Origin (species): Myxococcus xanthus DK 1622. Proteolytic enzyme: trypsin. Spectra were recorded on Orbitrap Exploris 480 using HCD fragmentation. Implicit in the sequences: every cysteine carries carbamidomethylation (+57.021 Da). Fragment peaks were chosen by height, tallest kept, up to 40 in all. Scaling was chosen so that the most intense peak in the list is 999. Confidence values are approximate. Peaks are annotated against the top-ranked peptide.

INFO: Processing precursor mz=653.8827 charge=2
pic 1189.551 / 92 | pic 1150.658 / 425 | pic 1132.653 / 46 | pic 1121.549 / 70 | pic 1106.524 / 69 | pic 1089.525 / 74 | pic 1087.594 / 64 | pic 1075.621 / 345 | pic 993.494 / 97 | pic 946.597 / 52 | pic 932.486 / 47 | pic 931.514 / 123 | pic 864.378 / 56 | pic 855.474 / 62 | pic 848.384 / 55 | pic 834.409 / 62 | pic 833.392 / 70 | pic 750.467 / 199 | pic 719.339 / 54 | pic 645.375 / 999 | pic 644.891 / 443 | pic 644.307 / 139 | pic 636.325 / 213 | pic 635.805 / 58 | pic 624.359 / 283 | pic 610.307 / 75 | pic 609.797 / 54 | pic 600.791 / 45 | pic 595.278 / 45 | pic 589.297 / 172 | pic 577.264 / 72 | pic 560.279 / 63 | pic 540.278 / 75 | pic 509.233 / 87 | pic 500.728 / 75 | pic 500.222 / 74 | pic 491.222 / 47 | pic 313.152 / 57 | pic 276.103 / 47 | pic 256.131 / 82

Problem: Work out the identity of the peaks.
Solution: 855.47: y8 | 1150.66: y11 +PVV | 750.47: b7 | 946.60: b9 +PV | 1075.62: b10 +E | 1132.65: b11 +G | 540.28: y5-NH3 | 644.89: p-H2O^2 | 645.38: p-NH3^2

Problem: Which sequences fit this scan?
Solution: RPVVVAQPVEGR
Estimated probability: 99%

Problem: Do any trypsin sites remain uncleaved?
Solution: None.

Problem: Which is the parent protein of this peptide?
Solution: Cobalt-zinc-cadmium resistance protein (MXAN_7438, Q1CVN0), residues 327 to 338.